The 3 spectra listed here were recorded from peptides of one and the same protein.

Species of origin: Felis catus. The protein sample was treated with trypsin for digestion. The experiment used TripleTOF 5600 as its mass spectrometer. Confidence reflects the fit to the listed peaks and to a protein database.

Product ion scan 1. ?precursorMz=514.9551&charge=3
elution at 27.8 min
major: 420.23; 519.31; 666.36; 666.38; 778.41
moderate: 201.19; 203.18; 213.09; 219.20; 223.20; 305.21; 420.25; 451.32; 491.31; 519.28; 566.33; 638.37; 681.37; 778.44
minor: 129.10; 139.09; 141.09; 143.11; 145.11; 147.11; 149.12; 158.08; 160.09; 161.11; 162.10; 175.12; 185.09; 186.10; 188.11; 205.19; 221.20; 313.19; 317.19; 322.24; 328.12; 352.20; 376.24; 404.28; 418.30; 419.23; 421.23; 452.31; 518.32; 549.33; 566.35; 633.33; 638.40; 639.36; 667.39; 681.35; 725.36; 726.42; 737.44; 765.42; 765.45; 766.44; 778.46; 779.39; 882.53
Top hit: [+304.2054]-DVFVPDDK[+304.2054]
Certainty: 0.99
Alternatives: none
Annotation:
y1+	451.32
y2+	566.35
y3+	681.37
y4+	778.44
b1+	420.23
b2+	519.31
b3+	666.38
b4+	765.45
a2+	491.31
a3+	638.37

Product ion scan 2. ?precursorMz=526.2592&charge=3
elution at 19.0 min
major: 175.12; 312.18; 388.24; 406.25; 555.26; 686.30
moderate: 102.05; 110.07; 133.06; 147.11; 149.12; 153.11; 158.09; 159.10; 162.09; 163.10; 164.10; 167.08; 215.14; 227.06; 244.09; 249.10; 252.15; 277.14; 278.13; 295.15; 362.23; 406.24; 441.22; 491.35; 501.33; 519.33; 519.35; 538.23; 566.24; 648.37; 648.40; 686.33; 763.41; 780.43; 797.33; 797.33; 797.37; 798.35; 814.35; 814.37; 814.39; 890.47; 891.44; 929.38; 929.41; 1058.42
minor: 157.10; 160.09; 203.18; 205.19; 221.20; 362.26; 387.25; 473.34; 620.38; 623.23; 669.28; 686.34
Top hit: [+304.2054]-TLEDQMNEHR
Certainty: 0.99
Alternatives: none
Annotation:
y1+	175.12
y2+	312.18
y3+	441.22
y4+	555.26
y4++	278.13
y5+	686.30
y6+	814.35
y7+	929.38
y8+	1058.42
b1+	406.25
b2+	519.33
b3+	648.40
b4+	763.41
y1-NH3+	158.09
y2-NH3+	295.15
y4-NH3+	538.23
y5-NH3+	669.28
y6-NH3+	797.33
b2-H2O+	501.33
a2+	491.35
a3+	620.38
immonium E	102.05
immonium H	110.07

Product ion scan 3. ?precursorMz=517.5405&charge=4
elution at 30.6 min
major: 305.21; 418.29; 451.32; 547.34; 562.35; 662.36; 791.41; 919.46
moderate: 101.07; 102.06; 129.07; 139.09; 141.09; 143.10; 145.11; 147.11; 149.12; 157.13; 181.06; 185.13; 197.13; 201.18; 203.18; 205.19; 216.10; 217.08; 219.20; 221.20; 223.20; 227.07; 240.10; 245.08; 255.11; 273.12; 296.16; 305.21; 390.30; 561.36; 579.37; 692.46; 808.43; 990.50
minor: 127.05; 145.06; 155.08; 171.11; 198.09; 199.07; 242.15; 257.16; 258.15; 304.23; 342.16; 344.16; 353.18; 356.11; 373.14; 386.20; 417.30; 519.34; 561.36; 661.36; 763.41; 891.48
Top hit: [+304.2054]-IEDEQALGSQLQK[+304.2054]
Certainty: 0.99
Alternatives: none
Annotation:
y1+	451.32
y2+	579.37
y3+	692.46
b1+	418.29
b2+	547.34
b3+	662.36
b4+	791.41
b5+	919.46
b6+	990.50
y2-H2O+	561.36
y2-NH3+	562.35
a1+	390.30
a2+	519.34
a4+	763.41
int GS	145.06
int AL-CO	157.13
int AL	185.13
int QL	242.15
int LGSQ	386.20
whole tag	305.21

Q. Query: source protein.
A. Myosin-7 (MYH7, A0ABI7YM36).